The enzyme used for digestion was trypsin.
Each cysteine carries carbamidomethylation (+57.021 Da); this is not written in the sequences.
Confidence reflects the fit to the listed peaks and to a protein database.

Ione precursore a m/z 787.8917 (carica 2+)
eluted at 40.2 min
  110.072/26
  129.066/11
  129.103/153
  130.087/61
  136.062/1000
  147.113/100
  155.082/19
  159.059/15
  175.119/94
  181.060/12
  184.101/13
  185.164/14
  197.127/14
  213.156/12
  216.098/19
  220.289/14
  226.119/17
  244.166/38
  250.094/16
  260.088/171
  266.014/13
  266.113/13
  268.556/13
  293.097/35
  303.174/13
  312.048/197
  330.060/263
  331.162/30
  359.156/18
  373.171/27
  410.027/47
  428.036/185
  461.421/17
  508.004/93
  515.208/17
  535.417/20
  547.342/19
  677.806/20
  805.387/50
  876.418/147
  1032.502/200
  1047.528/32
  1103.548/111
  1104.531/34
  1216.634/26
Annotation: 175.119 y1, 260.088 b3, 303.174 y2, 331.162 a4, 359.156 b4, 805.387 y7, 876.418 y8, 1032.502 y10, 1103.548 y11, 1216.634 y12
Peptide call: SGDVLAGVAAESSQQR (very strong, 99%)
PTMs: none; Formula: C63H107N21O26; Monoisotopic mass: 1573.7696 Da; Precursor mass error: -0.5 ppm; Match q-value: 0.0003; Residues the ladder does not order: S1-D3, G7-V8, A10-Q14